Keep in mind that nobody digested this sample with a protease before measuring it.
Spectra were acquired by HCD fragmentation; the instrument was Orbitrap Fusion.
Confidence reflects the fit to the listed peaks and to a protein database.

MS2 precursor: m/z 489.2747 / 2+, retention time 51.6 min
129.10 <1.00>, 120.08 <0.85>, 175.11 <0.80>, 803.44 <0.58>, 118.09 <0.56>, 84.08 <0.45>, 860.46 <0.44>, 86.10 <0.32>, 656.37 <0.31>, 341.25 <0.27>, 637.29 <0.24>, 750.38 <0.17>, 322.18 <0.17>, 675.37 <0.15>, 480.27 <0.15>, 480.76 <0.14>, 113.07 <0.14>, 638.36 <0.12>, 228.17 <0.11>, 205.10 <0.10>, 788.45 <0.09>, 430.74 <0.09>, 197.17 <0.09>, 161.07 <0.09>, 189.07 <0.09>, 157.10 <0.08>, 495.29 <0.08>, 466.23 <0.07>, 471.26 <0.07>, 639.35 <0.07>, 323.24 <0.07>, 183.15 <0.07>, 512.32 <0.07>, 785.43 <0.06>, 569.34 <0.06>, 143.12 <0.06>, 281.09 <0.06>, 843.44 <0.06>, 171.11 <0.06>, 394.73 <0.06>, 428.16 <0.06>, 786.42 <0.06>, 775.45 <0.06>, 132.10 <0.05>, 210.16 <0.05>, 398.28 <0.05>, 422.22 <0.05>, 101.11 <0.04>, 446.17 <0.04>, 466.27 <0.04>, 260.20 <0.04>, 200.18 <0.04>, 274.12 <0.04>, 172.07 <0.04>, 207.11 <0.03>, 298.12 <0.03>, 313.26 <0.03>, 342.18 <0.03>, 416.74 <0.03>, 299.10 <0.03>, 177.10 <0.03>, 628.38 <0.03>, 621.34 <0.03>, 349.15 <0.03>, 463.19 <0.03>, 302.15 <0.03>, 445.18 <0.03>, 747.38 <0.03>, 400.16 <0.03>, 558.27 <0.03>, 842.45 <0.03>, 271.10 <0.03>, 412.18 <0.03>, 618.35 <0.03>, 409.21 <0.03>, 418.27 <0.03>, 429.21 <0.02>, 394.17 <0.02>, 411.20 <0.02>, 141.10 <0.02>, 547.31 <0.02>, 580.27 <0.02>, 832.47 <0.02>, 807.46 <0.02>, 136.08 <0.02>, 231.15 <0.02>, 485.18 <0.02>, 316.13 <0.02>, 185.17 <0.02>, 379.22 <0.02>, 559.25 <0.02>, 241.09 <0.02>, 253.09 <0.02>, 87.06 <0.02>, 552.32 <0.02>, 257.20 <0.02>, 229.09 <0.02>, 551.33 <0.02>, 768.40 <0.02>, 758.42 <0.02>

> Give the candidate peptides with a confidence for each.
KVIGNGSFGV
Estimated confidence: confident, 99%
Not ruled out: -

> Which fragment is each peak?
  118.09 y1
  175.11 y2
  322.18 y3
  409.21 y4
  466.23 y5
  580.27 y6
  637.29 y7
  750.38 y8
  228.17 b2
  341.25 b3
  398.28 b4
  512.32 b5
  569.34 b6
  656.37 b7
  803.44 b8
  860.46 b9
  430.74 b9^2
  157.10 y2-H2O
  210.16 b2-H2O
  323.24 b3-H2O
  495.29 b5-NH3
  551.33 b6-H2O
  552.32 b6-NH3
  638.36 b7-H2O
  639.35 b7-NH3
  785.43 b8-H2O
  786.42 b8-NH3
  842.45 b9-H2O
  843.44 b9-NH3
  422.22 b9-NH3^2
  101.11 a1
  200.18 a2
  313.26 a3
  628.38 a7
  775.45 a8
  832.47 a9
  480.27 p-H2O^2
  480.76 p-NH3^2
  143.12 internal IG-CO
  171.11 internal IG
  172.07 internal GN
  177.10 internal FG-CO
  205.10 internal FG
  229.09 internal GNG
  316.13 internal GNGS
  342.18 internal IGNG
  349.15 internal GSFG
  84.08 Imm-K-NH3
  86.10 Imm-L/I
  87.06 Imm-N
  120.08 Imm-F
Likely also present: GMLGAESAKL [z=2] - y1 132.10, b2 189.07, y2 260.20, b3 302.15, y4 418.27, y5 547.31, b6 559.25, y6 618.35, y7 675.37, y8 788.45